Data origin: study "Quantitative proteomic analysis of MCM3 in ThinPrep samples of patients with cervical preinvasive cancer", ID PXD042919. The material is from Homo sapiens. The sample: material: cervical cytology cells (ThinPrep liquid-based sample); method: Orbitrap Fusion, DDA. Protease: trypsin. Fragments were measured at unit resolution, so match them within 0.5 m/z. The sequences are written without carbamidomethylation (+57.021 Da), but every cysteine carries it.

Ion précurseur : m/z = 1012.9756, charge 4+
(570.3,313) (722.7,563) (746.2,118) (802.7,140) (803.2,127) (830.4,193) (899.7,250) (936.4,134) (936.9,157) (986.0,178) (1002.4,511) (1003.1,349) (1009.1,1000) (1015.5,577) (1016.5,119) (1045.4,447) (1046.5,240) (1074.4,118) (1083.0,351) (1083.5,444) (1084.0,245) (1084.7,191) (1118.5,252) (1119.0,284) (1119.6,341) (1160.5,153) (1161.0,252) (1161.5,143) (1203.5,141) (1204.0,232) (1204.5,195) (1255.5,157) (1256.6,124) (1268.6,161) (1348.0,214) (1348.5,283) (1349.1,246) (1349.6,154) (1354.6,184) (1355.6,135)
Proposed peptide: RGGICNGDGGTPLVCEGLAHGVASFSLGPCGRGPDFFTR [0.90]
Theoretical neutral mass: 4047.8891 Da
Precursor mass error: -3.9 ppm
Bonds covered: 10 of 38
Order not fixed by the main ion series: R1-D8, G9-T11, P12-L13, G17-L18, H20-G21, V22-D35, F36-R39
What each peak is: 570.3 is y4+, 722.7 is y20+++, 746.2 is y21+++, 830.4 is b8+, 986.0 is y18++, 1002.4 is y28+++, 1045.4 is b11+, 1046.5 is b11+ M+1, 1083.5 is y20++, 1119.0 is y21++, 1203.5 is y23++, 1255.5 is b13+, 1256.6 is b13+ M+1, 1268.6 is y24++, 1348.0 is y25++, 1354.6 is b14+, 1355.6 is b14+ M+1